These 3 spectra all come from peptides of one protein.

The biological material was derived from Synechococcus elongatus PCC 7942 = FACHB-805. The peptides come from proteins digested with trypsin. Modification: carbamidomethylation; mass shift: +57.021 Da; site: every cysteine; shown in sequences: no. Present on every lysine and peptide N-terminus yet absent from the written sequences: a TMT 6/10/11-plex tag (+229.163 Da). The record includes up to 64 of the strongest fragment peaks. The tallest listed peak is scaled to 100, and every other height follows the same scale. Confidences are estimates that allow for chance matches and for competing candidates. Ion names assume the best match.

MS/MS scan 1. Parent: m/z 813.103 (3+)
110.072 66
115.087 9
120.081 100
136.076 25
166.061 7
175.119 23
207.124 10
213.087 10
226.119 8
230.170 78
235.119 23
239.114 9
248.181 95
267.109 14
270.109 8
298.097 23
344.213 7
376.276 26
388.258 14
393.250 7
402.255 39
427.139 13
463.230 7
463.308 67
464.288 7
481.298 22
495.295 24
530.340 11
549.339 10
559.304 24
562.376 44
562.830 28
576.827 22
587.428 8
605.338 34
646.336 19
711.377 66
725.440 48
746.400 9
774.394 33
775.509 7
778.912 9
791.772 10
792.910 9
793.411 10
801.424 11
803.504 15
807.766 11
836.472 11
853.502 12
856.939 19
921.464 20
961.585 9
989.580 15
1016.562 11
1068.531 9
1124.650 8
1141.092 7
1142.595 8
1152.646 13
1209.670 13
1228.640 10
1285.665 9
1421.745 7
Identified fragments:
y1 376.276
y2 463.308
y3 562.376
y4 725.440
y5 853.502
y6 1016.562
y8 1228.640
y9 1285.665
b1 587.428
b3 803.504
b3 2+ 402.255
b4 989.580
b4 2+ 495.295
b5 1152.646
b5 2+ 576.827
b6 1209.670
b6 2+ 605.338
b8 1421.745
b8 2+ 711.377
b9 2+ 792.910
b10 2+ 856.939
y5-NH3 836.472
b3-H2O 2+ 393.250
a3 775.509
a4 961.585
a5 1124.650
int(PD) 213.087
int(GPD) 270.109
Y immonium 136.076
whole tag 230.170
b9 2+ iso1 793.411
Top candidate: KSEWYGPDYQYVSK - confident, 99%

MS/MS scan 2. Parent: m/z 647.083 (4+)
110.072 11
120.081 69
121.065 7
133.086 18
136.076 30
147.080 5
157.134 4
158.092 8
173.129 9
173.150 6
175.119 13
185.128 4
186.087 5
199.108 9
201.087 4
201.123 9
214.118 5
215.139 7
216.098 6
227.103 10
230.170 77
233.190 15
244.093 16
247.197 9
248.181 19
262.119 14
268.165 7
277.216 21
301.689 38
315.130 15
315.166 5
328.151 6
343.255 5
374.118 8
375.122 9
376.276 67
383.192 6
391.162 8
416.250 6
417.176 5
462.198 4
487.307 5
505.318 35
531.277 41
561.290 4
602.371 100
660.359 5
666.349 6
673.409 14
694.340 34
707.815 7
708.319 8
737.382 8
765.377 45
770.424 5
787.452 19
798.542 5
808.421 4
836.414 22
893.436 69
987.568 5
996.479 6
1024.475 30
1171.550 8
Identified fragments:
y1 376.276
y2 505.318
y3 602.371
y3 2+ 301.689
y4 673.409
y5 787.452
y7 987.568
b1 416.250
b2 531.277
b3 694.340
b4 765.377
b5 836.414
b6 893.436
b7 1024.475
b8 1171.550
y2-H2O 487.307
y5-NH3 770.424
a3 666.349
a4 737.382
a5 808.421
a7 996.479
int(AI-CO) 157.134
int(NA-CO) 158.092
int(TV-CO) 173.129
int(AI) 185.128
int(NA) 186.087
int(PE-CO) 199.108
int(EA) 201.087
int(TV) 201.123
int(VN) 214.118
int(IT) 215.139
int(NE-CO) 216.098
int(PE) 227.103
int(NE) 244.093
int(FN) 262.119
int(NEA) 315.130
int(TVN) 315.166
int(FNE) 391.162
int(FNEA) 462.198
F immonium 120.081
Y immonium 136.076
whole tag 230.170
Top candidate: WDYAAGMFNEAITVNAPEK - confident, 99%

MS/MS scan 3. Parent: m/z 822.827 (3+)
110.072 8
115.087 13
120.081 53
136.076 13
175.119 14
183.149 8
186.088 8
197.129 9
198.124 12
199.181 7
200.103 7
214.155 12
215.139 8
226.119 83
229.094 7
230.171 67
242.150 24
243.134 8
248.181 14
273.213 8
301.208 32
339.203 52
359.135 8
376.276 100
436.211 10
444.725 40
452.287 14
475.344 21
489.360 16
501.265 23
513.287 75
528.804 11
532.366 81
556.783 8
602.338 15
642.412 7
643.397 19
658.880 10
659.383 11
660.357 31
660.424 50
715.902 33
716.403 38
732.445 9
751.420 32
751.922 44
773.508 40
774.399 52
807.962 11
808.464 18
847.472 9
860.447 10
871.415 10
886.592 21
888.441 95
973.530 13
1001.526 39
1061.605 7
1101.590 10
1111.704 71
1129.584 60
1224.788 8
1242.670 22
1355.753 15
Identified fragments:
y1 376.276
y2 475.344
y3 532.366
y4 660.424
y5 773.508
y6 886.592
y8 1111.704
y9 1224.788
b1 301.208
b3 513.287
b4 660.357
b5 774.399
b6 888.441
b7 1001.526
b8 1129.584
b9 1242.670
b10 1355.753
y4-H2O 642.412
y4-NH3 643.397
b6-NH3 871.415
a1 273.213
a6 860.447
a7 973.530
a8 1101.590
int(QG) 186.088
int(PQ-CO) 198.124
int(LQ-CO) 214.155
int(PQ) 226.119
int(NN) 229.094
int(LQ) 242.150
int(LPQ) 339.203
int(QILP) 452.287
F immonium 120.081
whole tag 230.171
Top candidate: APDFNNLQILPQLLQGVK - confident, 99%

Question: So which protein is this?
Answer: NAD(P)H-quinone oxidoreductase subunit H (ndhH, Q31ME6).

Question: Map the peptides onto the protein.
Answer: WDYAAGMFNEAITVNAPEK (70-88), KSEWYGPDYQYVSK (301-314), APDFNNLQILPQLLQGVK (357-374).

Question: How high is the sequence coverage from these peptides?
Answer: 51 of its 394 residues (13%).